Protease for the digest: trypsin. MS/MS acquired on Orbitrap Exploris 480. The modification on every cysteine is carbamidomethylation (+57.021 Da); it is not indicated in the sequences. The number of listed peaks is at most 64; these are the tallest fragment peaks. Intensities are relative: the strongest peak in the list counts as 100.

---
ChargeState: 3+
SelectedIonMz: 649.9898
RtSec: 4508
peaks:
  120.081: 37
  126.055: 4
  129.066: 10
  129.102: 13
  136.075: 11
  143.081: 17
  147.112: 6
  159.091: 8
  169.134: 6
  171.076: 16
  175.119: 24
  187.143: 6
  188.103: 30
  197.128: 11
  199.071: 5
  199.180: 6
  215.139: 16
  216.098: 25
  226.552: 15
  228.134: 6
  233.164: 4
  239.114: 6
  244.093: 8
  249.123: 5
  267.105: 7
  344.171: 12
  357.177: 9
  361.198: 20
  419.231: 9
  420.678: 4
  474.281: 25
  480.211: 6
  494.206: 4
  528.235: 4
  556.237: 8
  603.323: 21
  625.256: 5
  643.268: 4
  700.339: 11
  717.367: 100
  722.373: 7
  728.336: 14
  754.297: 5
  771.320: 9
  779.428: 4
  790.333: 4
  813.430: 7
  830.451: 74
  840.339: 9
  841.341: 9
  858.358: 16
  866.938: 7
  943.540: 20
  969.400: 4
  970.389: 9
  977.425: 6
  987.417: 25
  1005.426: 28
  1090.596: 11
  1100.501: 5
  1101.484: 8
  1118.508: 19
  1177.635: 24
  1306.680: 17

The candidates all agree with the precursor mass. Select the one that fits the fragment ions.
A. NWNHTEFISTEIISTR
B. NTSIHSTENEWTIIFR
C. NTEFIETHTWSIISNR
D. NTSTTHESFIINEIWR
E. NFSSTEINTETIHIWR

Option D: NTSTTHESFIINEIWR. Matched b and y ions by option: 1 for A, 3 for B, 3 for C, 17 for D and 3 for E.

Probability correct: 99%
What each peak is: 120.081 is F immonium, 159.091 is W immonium, 175.119 is y1, 188.103 is a2, 199.071 is b2-NH3, 216.098 is b2, 228.134 is internal-IN, 239.114 is internal-TH, 244.093 is internal-NE, 344.171 is y2-NH3, 357.177 is internal-INE, 361.198 is y2, 420.678 is b8-H2O²⁺, 474.281 is y3, 494.206 is b9-H2O²⁺, 603.323 is y4, 625.256 is b6-NH3, 700.339 is y5-NH3, 717.367 is y5, 722.373 is y11²⁺, 754.297 is b7-NH3, 771.320 is b7, 813.430 is y6-NH3, 830.451 is y6, 840.339 is b8-H2O, 841.341 is b8-H2O 13C, 858.358 is b8, 866.938 is y14²⁺, 943.540 is y7, 977.425 is a9, 987.417 is b9-H2O, 1005.426 is b9, 1090.596 is y8, 1100.501 is b10-H2O, 1101.484 is b10-NH3, 1118.508 is b10, 1177.635 is y9, 1306.680 is y10